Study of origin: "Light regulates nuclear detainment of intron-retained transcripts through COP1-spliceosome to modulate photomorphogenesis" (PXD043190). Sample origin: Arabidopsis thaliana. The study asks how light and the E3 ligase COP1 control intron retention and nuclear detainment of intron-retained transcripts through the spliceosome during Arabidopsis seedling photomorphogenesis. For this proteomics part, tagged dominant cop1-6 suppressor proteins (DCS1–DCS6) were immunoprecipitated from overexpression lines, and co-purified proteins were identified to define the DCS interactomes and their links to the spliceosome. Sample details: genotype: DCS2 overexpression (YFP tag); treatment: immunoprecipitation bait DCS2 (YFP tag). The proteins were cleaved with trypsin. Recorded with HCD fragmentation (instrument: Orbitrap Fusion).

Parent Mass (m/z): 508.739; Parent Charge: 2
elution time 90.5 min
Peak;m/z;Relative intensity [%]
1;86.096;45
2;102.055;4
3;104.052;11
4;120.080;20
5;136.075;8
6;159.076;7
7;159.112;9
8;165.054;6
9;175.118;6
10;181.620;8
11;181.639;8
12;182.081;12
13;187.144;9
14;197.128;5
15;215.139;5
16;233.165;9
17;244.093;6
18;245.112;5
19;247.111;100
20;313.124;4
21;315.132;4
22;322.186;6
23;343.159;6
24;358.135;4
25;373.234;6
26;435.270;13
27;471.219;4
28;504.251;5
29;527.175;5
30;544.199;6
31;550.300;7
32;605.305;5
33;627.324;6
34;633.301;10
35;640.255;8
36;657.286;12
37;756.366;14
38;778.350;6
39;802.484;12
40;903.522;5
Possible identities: {"DAGADNLIPM": "99%"}
PTMs: none
Calculated mass: 1015.4644 Da
Intensity explained: 53%
Bond coverage: 5 of 9
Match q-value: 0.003
Precursor neutral mass: 1015.463 Da
Specificity: one end was not made by the enzyme
Residues the ladder does not order: D1-G3, D5-N6, P9-M10
Annotation:
m/z 86.10: imm L/I
m/z 104.05: imm M
m/z 159.08: a2
m/z 244.09: b3
m/z 247.11: y2
m/z 315.13: b4
m/z 343.16: int. DNL
m/z 358.14: int. GADN
m/z 527.18: b6-NH3
m/z 544.20: b6
m/z 640.26: b7-NH3
m/z 657.29: b7
m/z 756.37: y7-NH3